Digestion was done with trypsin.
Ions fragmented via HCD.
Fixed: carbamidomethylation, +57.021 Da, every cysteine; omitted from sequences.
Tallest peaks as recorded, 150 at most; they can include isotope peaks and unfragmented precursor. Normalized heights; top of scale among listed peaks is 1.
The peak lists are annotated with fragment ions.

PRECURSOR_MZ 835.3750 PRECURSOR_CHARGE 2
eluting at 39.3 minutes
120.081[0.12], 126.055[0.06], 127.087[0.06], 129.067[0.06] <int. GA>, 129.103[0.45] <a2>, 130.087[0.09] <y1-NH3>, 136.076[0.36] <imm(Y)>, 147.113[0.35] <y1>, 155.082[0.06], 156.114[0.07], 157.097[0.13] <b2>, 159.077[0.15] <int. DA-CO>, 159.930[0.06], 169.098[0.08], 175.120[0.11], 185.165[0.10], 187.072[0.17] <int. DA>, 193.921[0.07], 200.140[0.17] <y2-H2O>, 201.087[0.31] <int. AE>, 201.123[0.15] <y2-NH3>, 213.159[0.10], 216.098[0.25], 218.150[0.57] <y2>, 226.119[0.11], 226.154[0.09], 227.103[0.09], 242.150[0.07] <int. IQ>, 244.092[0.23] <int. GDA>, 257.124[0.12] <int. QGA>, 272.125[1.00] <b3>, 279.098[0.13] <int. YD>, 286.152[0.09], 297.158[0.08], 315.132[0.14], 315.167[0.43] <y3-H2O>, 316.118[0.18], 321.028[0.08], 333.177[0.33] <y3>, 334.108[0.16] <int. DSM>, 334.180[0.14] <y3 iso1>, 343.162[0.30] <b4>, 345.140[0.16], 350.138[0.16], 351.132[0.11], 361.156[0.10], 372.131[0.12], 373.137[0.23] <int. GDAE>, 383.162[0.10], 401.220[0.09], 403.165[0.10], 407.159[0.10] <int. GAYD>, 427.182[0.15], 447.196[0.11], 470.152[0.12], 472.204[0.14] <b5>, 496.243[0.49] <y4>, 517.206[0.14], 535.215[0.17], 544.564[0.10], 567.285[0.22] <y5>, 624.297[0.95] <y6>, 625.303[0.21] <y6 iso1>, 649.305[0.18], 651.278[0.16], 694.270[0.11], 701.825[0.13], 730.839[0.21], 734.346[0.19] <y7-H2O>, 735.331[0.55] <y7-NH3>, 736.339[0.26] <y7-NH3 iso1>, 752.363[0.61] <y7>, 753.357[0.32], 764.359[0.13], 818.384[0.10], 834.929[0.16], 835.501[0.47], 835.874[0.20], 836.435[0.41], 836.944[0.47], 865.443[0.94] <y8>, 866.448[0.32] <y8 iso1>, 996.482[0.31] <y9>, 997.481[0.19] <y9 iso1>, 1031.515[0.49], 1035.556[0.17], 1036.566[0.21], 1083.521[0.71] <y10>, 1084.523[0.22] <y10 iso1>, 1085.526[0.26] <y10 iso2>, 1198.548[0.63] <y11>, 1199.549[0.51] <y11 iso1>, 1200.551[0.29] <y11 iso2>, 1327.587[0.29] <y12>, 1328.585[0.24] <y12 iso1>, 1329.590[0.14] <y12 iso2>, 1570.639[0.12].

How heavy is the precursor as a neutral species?
The value is 1668.735 Da, the product of (m/z − 1.00728) and 2.

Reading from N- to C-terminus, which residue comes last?
K, that is, lysine.

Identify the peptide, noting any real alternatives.
VGDAEDSMIQGAYDAK (99%)